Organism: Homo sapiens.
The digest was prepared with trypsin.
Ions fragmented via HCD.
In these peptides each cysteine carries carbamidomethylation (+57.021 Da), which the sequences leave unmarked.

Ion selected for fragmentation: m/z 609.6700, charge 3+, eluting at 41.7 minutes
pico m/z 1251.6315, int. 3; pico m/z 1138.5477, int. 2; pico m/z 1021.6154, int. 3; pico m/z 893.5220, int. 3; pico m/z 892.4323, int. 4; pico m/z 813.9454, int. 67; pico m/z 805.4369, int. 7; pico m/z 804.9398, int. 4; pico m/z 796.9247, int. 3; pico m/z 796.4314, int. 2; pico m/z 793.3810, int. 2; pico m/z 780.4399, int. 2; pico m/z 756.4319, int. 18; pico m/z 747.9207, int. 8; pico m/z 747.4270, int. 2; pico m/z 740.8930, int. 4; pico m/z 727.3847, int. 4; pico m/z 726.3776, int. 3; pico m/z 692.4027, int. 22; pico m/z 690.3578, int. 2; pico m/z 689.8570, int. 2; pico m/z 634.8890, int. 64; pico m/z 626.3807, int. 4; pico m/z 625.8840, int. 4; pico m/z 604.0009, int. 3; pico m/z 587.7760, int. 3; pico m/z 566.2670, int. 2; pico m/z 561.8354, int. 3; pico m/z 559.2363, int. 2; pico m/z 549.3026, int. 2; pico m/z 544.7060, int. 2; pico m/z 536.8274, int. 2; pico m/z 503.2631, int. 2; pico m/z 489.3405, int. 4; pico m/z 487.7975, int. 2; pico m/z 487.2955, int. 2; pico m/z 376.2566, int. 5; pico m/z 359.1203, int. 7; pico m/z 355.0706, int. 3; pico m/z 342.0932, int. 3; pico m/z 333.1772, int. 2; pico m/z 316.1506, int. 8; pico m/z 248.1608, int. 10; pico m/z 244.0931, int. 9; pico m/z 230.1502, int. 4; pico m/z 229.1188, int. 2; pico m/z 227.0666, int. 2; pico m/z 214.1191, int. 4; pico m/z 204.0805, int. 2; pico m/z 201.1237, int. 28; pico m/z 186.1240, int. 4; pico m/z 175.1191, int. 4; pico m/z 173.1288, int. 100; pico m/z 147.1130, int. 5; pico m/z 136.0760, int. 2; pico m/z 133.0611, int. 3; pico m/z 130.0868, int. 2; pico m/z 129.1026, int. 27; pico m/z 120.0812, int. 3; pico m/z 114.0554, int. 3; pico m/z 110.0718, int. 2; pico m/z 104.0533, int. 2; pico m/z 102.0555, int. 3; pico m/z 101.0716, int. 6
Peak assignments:
147.1130 → y1
248.1608 → y2
376.2566 → y3
489.3405 → y4
487.2955 → y8^2
536.8274 → y9^2
634.8890 → y11^2
692.4027 → y12^2
756.4319 → y13^2
813.9454 → y14^2
201.1237 → b2
316.1506 → b3
559.2363 → b5
726.3776 → b13^2
129.1026 → y1-H2O
130.0868 → y1-NH3
230.1502 → y2-H2O
625.8840 → y11-H2O^2
626.3807 → y11-NH3^2
747.4270 → y13-H2O^2
747.9207 → y13-NH3^2
804.9398 → y14-H2O^2
805.4369 → y14-NH3^2
173.1288 → a2
604.0009 → prec-NH3^3
229.1188 → int. LD
244.0931 → int. DQ
359.1203 → int. DQD
101.0716 → imm. Q
102.0555 → imm. E
487.7975 → y8^2 iso1
Interpretation: SLDQDPVVRAQEIKTK
Probability: 0.99
Mods: none; Precursor mass error: -0.9 ppm; Backbone bonds with an ion: 10 of 15